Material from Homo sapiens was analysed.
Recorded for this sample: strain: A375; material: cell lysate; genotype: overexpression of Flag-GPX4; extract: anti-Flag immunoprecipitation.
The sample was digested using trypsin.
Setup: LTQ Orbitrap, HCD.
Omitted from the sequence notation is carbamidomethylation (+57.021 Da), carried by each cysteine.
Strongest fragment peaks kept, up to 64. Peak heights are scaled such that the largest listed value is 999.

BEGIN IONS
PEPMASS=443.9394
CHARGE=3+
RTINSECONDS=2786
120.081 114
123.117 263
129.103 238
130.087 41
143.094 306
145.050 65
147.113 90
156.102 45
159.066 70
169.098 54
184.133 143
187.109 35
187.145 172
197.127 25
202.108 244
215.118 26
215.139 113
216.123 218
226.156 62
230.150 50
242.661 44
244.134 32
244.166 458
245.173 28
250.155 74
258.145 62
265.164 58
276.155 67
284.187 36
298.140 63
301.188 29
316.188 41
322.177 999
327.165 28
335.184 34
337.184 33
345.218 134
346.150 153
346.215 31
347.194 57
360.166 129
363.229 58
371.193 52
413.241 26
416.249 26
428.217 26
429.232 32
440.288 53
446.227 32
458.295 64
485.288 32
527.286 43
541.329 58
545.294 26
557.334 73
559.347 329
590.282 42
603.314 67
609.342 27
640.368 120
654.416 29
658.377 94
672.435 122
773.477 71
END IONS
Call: TKDVLTITLTPK, 0.99
Explained intensity: 34%; Bonds covered: 8 of 11; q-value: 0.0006; Stretches of unproven order: T1-K2, D3-L5
Peak identities: 147.113 [y1], 244.166 [y2], 345.218 [y3], 458.295 [y4], 559.347 [y5], 672.435 [y6], 773.477 [y7], 230.150 [b2], 557.334 [b5], 658.377 [b6], 129.103 [y1-18], 130.087 [y1-17], 226.156 [y2-18], 440.288 [y4-18], 541.329 [y5-18], 654.416 [y6-18], 327.165 [b3-18], 640.368 [b6-18], 316.188 [int. TIT], 413.241 [int. TLTP], 429.232 [int. DVLT]